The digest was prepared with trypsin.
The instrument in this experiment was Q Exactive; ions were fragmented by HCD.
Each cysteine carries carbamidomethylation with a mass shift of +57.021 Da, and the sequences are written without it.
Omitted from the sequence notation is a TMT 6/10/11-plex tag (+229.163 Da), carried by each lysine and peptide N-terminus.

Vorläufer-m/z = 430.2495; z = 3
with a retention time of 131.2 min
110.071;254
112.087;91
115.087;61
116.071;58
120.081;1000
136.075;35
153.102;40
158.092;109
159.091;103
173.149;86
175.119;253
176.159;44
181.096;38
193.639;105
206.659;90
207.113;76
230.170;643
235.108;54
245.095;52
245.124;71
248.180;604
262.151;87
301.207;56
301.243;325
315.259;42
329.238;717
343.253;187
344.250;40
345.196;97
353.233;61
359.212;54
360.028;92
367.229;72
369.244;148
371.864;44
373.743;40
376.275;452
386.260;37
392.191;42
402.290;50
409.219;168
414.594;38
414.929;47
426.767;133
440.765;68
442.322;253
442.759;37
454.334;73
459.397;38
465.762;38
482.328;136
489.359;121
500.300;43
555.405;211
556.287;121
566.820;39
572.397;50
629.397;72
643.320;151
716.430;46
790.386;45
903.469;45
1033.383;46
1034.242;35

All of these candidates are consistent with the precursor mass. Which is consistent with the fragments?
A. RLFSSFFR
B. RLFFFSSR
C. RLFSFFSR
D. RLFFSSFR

RLFSFFSR, labeled C. Ion types: b and y; matched: 7 for A, 6 for B, 10 for C and 7 for D.

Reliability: 99%
Explained peaks: 175.119 = y1; 262.151 = y2; 409.219 = y3; 556.287 = y4; 643.320 = y5; 790.386 = y6; 903.469 = y7; 193.639 = b1(2+); 367.229 = b4(2+); 440.765 = b5(2+); 158.092 = y1-17; 245.124 = y2-17; 392.191 = y3-17; 482.328 = b2-17; 629.397 = b3-17; 716.430 = b4-17; 112.087 = Imm-R-17; 120.081 = Imm-F; 230.170 = intact tag